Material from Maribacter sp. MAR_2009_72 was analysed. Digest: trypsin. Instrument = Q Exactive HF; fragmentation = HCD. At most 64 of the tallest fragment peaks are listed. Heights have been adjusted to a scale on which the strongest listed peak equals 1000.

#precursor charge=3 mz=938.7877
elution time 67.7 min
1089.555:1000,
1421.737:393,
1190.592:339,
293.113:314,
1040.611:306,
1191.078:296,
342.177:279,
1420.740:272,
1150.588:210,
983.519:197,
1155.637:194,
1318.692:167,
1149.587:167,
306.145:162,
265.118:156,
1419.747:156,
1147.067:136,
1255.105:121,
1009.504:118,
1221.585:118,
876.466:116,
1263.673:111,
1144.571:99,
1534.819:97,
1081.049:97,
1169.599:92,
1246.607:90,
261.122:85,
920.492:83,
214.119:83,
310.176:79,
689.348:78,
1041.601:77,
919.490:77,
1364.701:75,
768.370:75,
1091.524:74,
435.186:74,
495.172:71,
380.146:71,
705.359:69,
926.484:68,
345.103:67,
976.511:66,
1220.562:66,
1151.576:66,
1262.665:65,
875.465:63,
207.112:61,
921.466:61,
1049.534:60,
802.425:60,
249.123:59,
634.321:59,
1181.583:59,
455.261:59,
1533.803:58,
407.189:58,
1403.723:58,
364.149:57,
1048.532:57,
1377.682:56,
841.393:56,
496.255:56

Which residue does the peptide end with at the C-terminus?
Residue: lysine (K).

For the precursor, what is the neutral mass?
2813.341 Da. Working: subtract the proton mass 1.00728 from the m/z, then multiply by 3.

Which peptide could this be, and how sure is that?
AAYESDPDNTFLIRPN[+0.9840]LQGTNWYK
Estimated confidence: 0.90

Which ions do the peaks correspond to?
310.176,y2 +YK
496.255,y3 +W
768.370,y6 +GTN
1009.504,y8 +LQ
1221.585,y10 +PN[+0.9840]
1377.682,y11 +R
689.348,y11++
802.425,y13++ +LI
926.484,y15++ +TF
983.519,y16++ +N
1089.555,y18++ +PD
1147.067,y19++ +D
1190.592,y20++ +S
1255.105,y21++ +E
306.145,b3 +AAY
435.186,b4 +E
1081.049,y18-NH3++
1181.583,y20-H2O++
1246.607,y21-NH3++
407.189,a4
364.149,internal AYE
380.146,internal YES
495.172,internal YESD

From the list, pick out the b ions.
b3 and b4.

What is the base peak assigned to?
The peak at m/z 1089.555 is assigned to y18++, which represents the last 18 residues (PDNTFLIRPNLQGTNWYK), charge 2+.